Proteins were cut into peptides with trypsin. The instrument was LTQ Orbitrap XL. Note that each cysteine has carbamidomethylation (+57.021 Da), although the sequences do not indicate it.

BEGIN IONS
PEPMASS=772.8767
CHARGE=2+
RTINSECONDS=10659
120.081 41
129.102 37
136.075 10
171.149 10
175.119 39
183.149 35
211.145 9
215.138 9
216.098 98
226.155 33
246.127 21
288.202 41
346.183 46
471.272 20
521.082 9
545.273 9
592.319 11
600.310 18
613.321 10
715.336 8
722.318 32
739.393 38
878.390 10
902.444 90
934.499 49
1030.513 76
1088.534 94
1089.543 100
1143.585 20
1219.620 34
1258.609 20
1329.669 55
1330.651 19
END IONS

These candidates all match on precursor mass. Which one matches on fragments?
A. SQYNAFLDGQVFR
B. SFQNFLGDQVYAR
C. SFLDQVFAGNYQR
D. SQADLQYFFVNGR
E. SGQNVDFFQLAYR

Option D: SQADLQYFFVNGR.

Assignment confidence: almost certain
Assigned peaks:
| m/z | ion |
|---|---|
| 175.119 | y1 |
| 346.183 | y3 |
| 592.319 | y5 |
| 739.393 | y6 |
| 902.444 | y7 |
| 1030.513 | y8 |
| 1143.585 | y9 |
| 1258.609 | y10 |
| 1329.669 | y11 |
| 216.098 | b2 |
| 120.081 | immonium F |
| 136.075 | immonium Y |